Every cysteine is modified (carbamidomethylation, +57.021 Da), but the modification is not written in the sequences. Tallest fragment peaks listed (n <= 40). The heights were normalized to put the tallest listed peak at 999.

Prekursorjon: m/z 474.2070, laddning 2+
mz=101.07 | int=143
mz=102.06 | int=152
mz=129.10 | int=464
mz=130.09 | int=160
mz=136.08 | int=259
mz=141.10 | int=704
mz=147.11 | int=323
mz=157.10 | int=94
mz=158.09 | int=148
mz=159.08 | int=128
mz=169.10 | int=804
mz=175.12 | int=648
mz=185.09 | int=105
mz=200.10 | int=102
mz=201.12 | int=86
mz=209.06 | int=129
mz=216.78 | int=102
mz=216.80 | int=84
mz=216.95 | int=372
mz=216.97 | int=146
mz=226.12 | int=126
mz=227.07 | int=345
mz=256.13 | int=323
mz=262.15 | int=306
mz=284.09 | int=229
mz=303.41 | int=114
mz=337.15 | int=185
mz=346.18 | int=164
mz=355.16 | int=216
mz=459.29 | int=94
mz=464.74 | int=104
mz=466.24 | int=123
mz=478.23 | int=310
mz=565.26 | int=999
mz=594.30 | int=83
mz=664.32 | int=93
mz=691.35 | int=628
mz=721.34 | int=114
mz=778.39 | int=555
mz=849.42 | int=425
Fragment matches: {"175.12": "y1+", "262.15": "y2+", "478.23": "y4+", "565.26": "y5+", "664.32": "y6+", "721.34": "y7+", "227.07": "b2+", "284.09": "b3+", "158.09": "y1-NH3+", "209.06": "b2-H2O+", "102.06": "a1+"}
Candidates:
1. EN(-17.03)GVSSESR - likely
Observed mass: 946.399 Da

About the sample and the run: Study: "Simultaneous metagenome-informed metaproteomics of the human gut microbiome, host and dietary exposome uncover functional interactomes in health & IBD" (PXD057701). Species in the dataset: Homo sapiens and Mus musculus. The peptides come from proteins digested with trypsin. Ion dissociation was performed by HCD.